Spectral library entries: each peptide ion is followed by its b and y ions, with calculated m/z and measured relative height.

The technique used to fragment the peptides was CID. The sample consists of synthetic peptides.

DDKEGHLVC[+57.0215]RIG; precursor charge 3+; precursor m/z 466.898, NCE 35
231.061 11 b2
253.131 37 y4++
302.665 7 y5++
341.643 48 b6++
345.224 4 y3
359.156 26 b3
398.185 41 b7++
427.737 7 y7++
447.719 26 b8++
456.248 56 y8++
488.199 15 b4
505.255 100 y4
520.769 48 y9++
527.735 4 b9++
584.816 67 y10++
604.324 96 y5
605.785 33 b10++
642.330 11 y11++
682.279 48 b6
717.408 37 y6

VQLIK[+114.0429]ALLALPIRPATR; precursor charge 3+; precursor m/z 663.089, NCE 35
228.134 7 b2
341.218 7 b3
405.751 5 y7++
444.257 1 y4
454.302 2 b4
462.293 5 y8++
497.811 10 y9++
532.845 1 b9++
554.353 7 y10++
610.896 7 y11++
637.913 1 b11++
646.414 26 y12++
696.440 2 b5
767.477 30 b6
824.025 23 y14++
880.561 100 b7
944.596 1 y16++
993.646 2 b8
1064.683 1 b9

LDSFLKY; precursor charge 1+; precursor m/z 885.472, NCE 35
310.176 29 y2
316.150 8 b3
423.260 16 y3
463.219 63 b4
570.329 6 y4
576.303 77 b5
657.361 100 y5
704.398 27 b6
772.388 3 y6

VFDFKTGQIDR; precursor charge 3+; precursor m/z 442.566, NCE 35
247.144 9 b2
362.171 2 b3
409.230 3 y7++
482.764 8 y8++
531.289 3 y4
540.278 100 y9++
613.812 15 y10++

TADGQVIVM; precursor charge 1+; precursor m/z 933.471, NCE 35
461.279 3 y4
473.199 7 b5
572.267 30 b6
685.352 61 b7
761.386 3 y7
784.420 100 b8

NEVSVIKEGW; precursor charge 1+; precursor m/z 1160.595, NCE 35
343.161 6 b3
391.161 1 y3
430.193 3 b4
519.256 43 y4
529.262 9 b5
632.340 32 y5
642.346 16 b6
731.409 7 y6
770.441 6 b7
818.441 18 y7
899.483 100 b8
917.509 15 y8
956.505 45 b9
1046.552 4 y9

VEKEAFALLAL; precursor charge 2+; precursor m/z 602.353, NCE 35
203.139 10 y2
229.118 4 b2
316.223 10 y3
357.213 4 b3
429.307 10 y4
444.745 7 b8++
486.256 3 b4
488.297 2 y9++
500.344 10 y5
501.287 34 b9++
536.805 100 b10++
552.819 4 y10++
557.293 16 b5
647.413 8 y6
704.361 18 b6
718.450 1 y7
775.398 20 b7
847.492 3 y8
888.483 39 b8
975.587 10 y9
1001.567 39 b9
1072.604 10 b10

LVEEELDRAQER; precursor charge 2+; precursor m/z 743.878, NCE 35
213.160 2 b2
304.162 6 y2
342.202 5 b3
387.696 6 y6++
432.220 8 y3
444.238 23 y7++
471.245 7 b4
503.257 50 y4
508.760 35 y8++
528.272 1 b9++
573.281 66 y9++
592.301 2 b10++
600.288 16 b5
637.802 15 y10++
656.823 3 b11++
659.358 100 y5
687.336 12 y11++
713.372 17 b6
774.385 4 y6
828.399 26 b7
887.469 2 y7
984.500 14 b8
1055.537 8 b9
1183.595 17 b10
1312.638 49 b11

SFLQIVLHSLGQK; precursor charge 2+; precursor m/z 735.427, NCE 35
235.108 12 b2
275.171 3 y2
332.193 14 y3
348.192 12 b3
441.264 3 y8++
445.277 9 y4
476.250 16 b4
497.806 3 y9++
532.309 43 y5
561.835 13 y10++
569.835 1 b10++
589.334 19 b5
618.377 43 y11++
669.368 66 y6
688.403 17 b6
691.911 5 y12++
782.452 70 y7
801.487 9 b7
881.520 100 y8
938.546 24 b8
994.604 56 y9
1025.578 9 b9
1122.663 21 y10
1138.662 10 b10
1195.683 8 b11
1235.747 6 y11
1323.742 13 b12

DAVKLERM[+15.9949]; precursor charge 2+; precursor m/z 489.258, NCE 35
187.071 20 b2
286.140 14 b3
322.154 14 y2
346.692 41 y5++
396.226 36 y6++
406.735 23 b7++
414.235 5 b4
431.744 70 y7++
451.197 39 y3
527.319 14 b5
564.281 100 y4
656.361 7 b6
692.376 59 y5
791.444 7 y6
812.462 5 b7

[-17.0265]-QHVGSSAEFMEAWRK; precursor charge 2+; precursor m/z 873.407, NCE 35
249.098 24 b2
303.214 16 y2
348.167 45 b3
390.170 4 b8++
405.188 47 b4
484.245 10 y7++
489.293 25 y3
492.220 32 b5
548.766 4 y8++
560.330 76 y4
579.252 13 b6
584.284 4 y9++
593.745 1 b11++
627.800 17 y10++
629.264 7 b12++
650.289 10 b7
671.316 14 y11++
689.373 62 y5
699.827 40 y12++
722.304 1 b13++
749.361 96 y13++
779.332 80 b8
800.354 92 b14++
817.891 6 y14++
820.413 63 y6
926.400 65 b9
967.482 100 y7
1057.441 32 b10
1096.524 58 y8
1167.562 55 y9
1186.483 58 b11
1254.594 60 y10
1257.521 34 b12
1341.626 23 y11
1398.647 70 y12
1443.600 13 b13
1497.715 12 y13
1599.701 3 b14